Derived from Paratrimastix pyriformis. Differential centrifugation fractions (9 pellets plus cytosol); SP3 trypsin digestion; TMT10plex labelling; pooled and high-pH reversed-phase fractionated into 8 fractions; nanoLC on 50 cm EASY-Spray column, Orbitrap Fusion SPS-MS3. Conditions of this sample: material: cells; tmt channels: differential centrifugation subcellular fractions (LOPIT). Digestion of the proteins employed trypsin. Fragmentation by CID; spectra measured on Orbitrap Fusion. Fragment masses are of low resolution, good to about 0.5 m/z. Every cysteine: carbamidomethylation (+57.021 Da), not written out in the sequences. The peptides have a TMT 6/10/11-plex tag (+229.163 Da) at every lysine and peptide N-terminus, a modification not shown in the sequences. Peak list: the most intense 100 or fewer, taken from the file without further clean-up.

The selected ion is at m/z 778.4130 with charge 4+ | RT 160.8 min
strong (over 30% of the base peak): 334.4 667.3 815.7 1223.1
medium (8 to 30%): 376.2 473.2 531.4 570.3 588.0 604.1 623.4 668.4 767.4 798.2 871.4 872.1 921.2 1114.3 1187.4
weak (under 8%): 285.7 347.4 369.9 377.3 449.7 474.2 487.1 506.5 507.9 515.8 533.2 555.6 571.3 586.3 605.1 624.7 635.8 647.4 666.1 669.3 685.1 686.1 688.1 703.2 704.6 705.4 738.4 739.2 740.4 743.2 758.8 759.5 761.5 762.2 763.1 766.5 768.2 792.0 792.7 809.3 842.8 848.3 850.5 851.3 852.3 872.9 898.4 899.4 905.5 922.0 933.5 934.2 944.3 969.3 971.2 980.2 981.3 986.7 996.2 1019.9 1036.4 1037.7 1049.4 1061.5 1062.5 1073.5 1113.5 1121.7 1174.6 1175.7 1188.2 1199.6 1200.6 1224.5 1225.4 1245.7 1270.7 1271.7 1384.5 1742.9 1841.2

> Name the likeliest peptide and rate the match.
AADPSGLGYIAYDAFVEQQFAPPPK (99%)

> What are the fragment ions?
y1 376.2, y2 473.2, y3 570.3, y4 667.3, y4^2 334.4, y5 738.4, y9 1270.7, y14^2 933.5, b3 487.1, b8 898.4, b9 1061.5, b9^2 531.4, b10 1174.6, b10^2 588.0, b11 1245.7, b11^2 623.4, b14^2 798.2, b15^2 871.4, b16^2 921.2, b20^2 1187.4, y1 iso1 377.3, y2 iso1 474.2, y4 iso1 668.4, y5 iso1 739.2, b8 iso1 899.4, y9 iso1 1271.7

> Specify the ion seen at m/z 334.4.
The ion at m/z 334.4 is y4^2, corresponding to the last 4 residues (PPPK), charge 2+.

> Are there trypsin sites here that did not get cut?
Count: 0.

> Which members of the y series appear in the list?
y1, y2, y3, y4, y5, y9 and y14.

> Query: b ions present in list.
b3, b8, b9, b10, b11, b14, b15, b16 and b20.